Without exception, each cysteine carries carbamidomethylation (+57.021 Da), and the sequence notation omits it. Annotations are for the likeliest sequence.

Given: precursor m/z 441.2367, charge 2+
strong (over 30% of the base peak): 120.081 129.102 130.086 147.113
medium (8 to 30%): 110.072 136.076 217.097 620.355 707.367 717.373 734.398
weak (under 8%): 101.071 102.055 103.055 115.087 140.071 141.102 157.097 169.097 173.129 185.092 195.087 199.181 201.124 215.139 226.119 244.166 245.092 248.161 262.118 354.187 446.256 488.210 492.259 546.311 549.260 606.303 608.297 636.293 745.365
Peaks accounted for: 120.081 is F immonium | 129.102 is y1-H2O | 130.086 is y1-NH3 | 147.113 is y1 | 245.092 is b2-NH3 | 262.118 is b2 | 549.260 is b4 | 608.297 is a5 | 620.355 is y5 | 636.293 is b5 | 717.373 is y6-NH3 | 734.398 is y6
Top hit: FNMRSVK 0.99
Modified residues: none | Elemental formula: C38H64N12O10S | Calculated monoisotopic mass: 880.4589 Da | Mass error: -0.1 ppm | Matched intensity: 64% | Taxon: Mus musculus | Precursor neutral mass: 880.459 Da

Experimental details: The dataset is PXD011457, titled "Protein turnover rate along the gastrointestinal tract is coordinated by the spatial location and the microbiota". Sample origin: Mus musculus. The sample: fraction: SAX fraction pH 11. Proteins were subjected to digestion with trypsin. Spectra were acquired by HCD fragmentation.